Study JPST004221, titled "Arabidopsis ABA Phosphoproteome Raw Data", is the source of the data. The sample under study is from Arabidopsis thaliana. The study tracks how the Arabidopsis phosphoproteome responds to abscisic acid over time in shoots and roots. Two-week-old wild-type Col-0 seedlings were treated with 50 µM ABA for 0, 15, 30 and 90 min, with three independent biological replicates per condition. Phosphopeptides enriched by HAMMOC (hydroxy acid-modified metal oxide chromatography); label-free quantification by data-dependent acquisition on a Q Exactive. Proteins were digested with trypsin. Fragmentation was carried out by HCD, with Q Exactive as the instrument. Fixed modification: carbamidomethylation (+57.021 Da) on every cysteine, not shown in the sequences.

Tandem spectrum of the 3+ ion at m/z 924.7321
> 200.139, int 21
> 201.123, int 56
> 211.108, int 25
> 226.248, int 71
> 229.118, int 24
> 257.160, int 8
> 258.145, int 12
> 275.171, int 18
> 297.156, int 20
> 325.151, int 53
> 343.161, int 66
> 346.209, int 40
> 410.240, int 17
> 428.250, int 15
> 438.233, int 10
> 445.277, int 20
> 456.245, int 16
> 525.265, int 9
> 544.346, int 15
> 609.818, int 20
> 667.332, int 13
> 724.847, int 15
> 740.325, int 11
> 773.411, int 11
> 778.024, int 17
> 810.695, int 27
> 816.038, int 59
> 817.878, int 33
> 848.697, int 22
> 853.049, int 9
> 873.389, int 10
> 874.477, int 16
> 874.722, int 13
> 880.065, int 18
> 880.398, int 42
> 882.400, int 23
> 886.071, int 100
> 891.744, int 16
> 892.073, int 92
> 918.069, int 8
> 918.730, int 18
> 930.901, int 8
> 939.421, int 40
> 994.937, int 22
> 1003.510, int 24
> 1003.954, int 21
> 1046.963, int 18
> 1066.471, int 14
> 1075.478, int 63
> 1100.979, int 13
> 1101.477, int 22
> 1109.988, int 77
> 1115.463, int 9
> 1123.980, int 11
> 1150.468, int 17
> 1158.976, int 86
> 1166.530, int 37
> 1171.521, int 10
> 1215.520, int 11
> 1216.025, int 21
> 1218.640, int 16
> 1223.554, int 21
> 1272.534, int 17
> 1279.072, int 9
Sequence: EVNISGS(+79.97)QNEGEDDSKETNDVVAQK [probable]; else EVNIS(+79.97)GSQNEGEDDSKETNDVVAQK [outside chance]
The peaks do not settle the modification site.
Mods: phosphorylation on S7 | Precursor mass error: -0.9 ppm | Neutral mass: 2771.174 Da | Order taken from the database: E1-V2, G6-Q8, G11-E12, S15-K16, E17-T18, N19-D20, Q24-K25
Annotation, assuming the first:
275.171	y2 +QK
346.209	y3 +A
445.277	y4 +V
544.346	y5 +V
773.411	y7 +ND
1003.510	y9 +ET
1218.640	y11 +SK
609.818	y11++
667.332	y12++ +D
724.847	y13++ +D
817.878	y15++ +GE
882.400	y16++ +E
939.421	y17++ +N
1115.463	y20++ +GS(+79.97)Q
1158.976	y21++ +S
1215.520	y22++ +I
1272.534	y23++ +N
848.697	y23+++
229.118	b2 +EV
343.161	b3 +N
456.245	b4 +I
257.160	y2-H2O
258.145	y2-NH3
428.250	y4-NH3
873.389	y16-H2O++
930.901	y17-NH3++
994.937	y18-NH3++
1066.471	y20-H3PO4++
1109.988	y21-H3PO4++
1150.468	y21-NH3++
1166.530	y22-H3PO4++
1223.554	y23-H3PO4++
211.108	b2-H2O
325.151	b3-H2O
438.233	b4-H2O
525.265	b5-H2O
201.123	a2
892.073	parent-H3PO4+++
918.730	parent-H2O+++
1216.025	y22++ 13C